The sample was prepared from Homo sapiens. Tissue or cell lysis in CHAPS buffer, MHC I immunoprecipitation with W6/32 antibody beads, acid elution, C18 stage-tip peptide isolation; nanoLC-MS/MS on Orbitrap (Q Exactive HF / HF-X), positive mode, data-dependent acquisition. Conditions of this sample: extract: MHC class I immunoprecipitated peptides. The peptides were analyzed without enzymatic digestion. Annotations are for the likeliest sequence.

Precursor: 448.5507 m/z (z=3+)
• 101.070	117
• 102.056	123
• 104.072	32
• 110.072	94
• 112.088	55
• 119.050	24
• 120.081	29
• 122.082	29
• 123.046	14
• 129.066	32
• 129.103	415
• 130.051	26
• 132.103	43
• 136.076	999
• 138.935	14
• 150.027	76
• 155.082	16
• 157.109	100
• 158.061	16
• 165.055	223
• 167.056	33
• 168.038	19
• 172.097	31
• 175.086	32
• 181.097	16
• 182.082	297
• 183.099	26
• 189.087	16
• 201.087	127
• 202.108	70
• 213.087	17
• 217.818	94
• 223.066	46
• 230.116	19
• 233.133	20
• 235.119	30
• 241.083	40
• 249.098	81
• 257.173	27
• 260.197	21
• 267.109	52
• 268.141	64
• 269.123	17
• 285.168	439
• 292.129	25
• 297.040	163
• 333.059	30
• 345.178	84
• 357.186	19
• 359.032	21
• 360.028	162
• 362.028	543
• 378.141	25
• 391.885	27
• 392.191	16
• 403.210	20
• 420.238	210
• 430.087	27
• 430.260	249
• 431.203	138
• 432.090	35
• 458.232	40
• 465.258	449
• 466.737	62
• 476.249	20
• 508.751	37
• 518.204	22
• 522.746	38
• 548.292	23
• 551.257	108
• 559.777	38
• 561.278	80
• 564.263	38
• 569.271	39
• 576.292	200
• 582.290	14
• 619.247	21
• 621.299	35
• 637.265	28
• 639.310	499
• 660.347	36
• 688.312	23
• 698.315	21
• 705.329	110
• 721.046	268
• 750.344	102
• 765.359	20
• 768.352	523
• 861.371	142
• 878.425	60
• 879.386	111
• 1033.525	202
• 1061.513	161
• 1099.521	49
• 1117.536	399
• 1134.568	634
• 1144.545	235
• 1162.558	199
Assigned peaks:
| m/z | ion |
|---|---|
| 182.082 | y1 +Y |
| 639.310 | y5 |
| 768.352 | y6 +E |
| 285.168 | b2 +RQ |
| 576.292 | b4 +YQ |
| 705.329 | b5 +E |
| 466.737 | b7 2+ +AR |
| 1061.513 | b8 +E |
| 1162.558 | b9 +T |
| 621.299 | y5-H2O |
| 750.344 | y6-H2O |
| 879.386 | y7-NH3 |
| 268.141 | b2-NH3 |
| 431.203 | b3-NH3 |
| 688.312 | b5-NH3 |
| 458.232 | b7-NH3 2+ |
| 522.746 | b8-NH3 2+ |
| 1144.545 | b9-H2O |
| 257.173 | a2 |
| 420.238 | a3 |
| 548.292 | a4 |
| 1033.525 | a8 |
| 1134.568 | a9 |
| 201.087 | internal-EA |
| 292.129 | internal-QY |
| 357.186 | internal-EAR |
| 101.070 | imm(Q) |
| 102.056 | imm(E) |
| 112.088 | imm(R-NH3) |
| 136.076 | imm(Y) |
Call: RQYQEARETY (prob. 0.99)
Modifications: none
Elemental formula: C57H86N18O20
Error: +2.7 ppm
Cleavages seen: 6 of 9
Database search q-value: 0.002
From protein: Structural maintenance of chromosomes protein 6 (SMC6, Q96SB8)
Residues: 893-902
Protein's organism: Homo sapiens
Observed mass: 1342.630 Da
Order not shown by the fragments: R1-Q2, Y3-Q4, A6-R7